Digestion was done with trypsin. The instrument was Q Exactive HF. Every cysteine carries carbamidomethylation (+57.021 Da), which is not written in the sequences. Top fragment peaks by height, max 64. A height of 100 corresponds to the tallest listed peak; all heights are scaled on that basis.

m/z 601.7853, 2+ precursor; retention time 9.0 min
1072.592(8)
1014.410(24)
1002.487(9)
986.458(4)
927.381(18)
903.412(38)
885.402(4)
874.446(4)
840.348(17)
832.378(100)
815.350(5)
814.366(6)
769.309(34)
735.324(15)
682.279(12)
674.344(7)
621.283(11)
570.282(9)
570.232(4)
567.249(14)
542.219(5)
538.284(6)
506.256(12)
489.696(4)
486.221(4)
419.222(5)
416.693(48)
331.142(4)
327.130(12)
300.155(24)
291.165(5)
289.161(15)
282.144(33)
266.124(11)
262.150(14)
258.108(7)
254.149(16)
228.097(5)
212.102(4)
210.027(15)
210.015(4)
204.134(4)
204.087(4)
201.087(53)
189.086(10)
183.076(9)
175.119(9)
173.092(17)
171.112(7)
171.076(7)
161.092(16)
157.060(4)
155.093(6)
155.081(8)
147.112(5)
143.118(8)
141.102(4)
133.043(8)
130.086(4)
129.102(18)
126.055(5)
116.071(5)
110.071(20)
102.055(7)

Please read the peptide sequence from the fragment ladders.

The 2+ precursor ion, m/z 601.7853, has neutral mass 1201.556 Da.

y series (read from the C-terminus; start 19.018, water plus a proton):
y1 147.112: +128.094 = K
y2 204.134: +57.022 = G
y3 291.165: +87.031 = S
y4 419.222: +128.057 = Q
y5 506.256: +87.034 = S
y6 621.283: +115.027 = D
y7 735.324: +114.041 = N
y8 832.378: +97.054 = P
y9 903.412: +71.034 = A
y10 1002.487: +99.075 = V
What remains between the final y ion and the whole peptide (MH+)? 200.08 = perhaps A + E (order unknown)

From the N-terminus, the b series, with one proton (1.007) as its origin:
b2 201.087: +200.080 = perhaps A + E (order unknown)
b3 300.155: +99.068 = V

Combined: [200.080]VAPNDSQSGK. These steps give only the mass of each gap.

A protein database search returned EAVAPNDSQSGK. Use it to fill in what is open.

EA accounts for the 200.080 gap (calc. 200.080).
Its calculated mass is 1201.557 Da, and the precursor gives 1201.556.

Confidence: 0.99
Marked peaks: {"a1": 102.055, "y1-H2O": 129.102, "y1-NH3": 130.086, "int(AV-CO)": 143.118, "y1": 147.112, "int(AV)": 171.112, "a2": 173.092, "b2-H2O": 183.076, "b2": 201.087, "y2": 204.134, "int(PN)": 212.102, "b3-H2O": 282.144, "y3": 291.165, "b3": 300.155, "int(PND)": 327.130, "y8^2": 416.693, "y4": 419.222, "y5": 506.256, "int(PNDSQ)": 542.219, "y6": 621.283, "y7": 735.324, "y8-H2O": 814.366, "y8-NH3": 815.350, "y8": 832.378, "y9-H2O": 885.402, "y9": 903.412, "y10": 1002.487}